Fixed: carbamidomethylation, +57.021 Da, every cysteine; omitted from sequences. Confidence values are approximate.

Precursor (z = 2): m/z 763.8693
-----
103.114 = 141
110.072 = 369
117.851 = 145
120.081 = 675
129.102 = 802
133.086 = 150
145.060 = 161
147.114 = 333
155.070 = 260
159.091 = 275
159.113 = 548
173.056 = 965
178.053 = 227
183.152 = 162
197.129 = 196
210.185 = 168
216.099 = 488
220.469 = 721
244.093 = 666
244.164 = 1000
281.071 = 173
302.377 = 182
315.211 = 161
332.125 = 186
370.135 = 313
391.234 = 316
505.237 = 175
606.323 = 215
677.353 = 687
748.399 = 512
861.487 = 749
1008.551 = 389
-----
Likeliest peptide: DGASGMFLAASQFPK
Estimated probability: 99%
Also possible: none close
Theoretical neutral mass: 1525.7235 Da
Intensity explained: 66%
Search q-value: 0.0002
Matched peaks: imm. F = 120.081 | y1-H2O+ = 129.102 | a2+ = 145.060 | y1+ = 147.114 | b2+ = 173.056 | a3+ = 216.099 | b3+ = 244.093 | y2+ = 244.164 | b5-H2O+ = 370.135 | y3+ = 391.234 | y5+ = 606.323 | y6+ = 677.353 | y7+ = 748.399 | y8+ = 861.487 | y9+ = 1008.551

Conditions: Proteolysis: trypsin. Source instrument: Orbitrap Fusion. The software merged each recognised isotope cluster into one peak at charge 1.